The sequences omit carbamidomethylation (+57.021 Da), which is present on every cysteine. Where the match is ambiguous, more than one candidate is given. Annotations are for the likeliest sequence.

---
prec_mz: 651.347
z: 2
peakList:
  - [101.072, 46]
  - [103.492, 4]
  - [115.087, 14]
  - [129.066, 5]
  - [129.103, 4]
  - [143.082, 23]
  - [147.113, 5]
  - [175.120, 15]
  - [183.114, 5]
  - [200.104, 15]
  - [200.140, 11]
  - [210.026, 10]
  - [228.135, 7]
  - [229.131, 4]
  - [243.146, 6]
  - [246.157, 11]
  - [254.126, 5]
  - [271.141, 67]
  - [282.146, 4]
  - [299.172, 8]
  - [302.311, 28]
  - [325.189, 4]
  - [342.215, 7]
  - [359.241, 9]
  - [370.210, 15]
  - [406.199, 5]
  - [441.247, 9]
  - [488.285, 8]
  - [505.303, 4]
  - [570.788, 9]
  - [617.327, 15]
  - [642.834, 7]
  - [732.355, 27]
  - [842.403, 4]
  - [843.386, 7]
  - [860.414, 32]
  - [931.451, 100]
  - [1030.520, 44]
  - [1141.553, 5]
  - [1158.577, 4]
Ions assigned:
175.120 y1+
246.157 y2+
359.241 y3+
488.285 y4+
229.131 y2-NH3+
342.215 y3-NH3+
254.126 b2-NH3+
642.834 precursor-NH3++
Call: NRVVEESELAR
Probability correct: 0.90
Calculated mass: 1300.6735 Da
Explained intensity: 11%
Backbone bonds with an ion: 4 of 10
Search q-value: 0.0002
Taxon: Bos taurus
Order not fixed by the main ion series: N1-S7

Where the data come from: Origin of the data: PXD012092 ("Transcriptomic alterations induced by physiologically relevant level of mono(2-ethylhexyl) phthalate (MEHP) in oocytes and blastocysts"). organism=Bos taurus. Sample conditions: material: in vitro matured oocytes (pool of 200). Proteins were cut into peptides with trypsin. Data were collected on Q Exactive.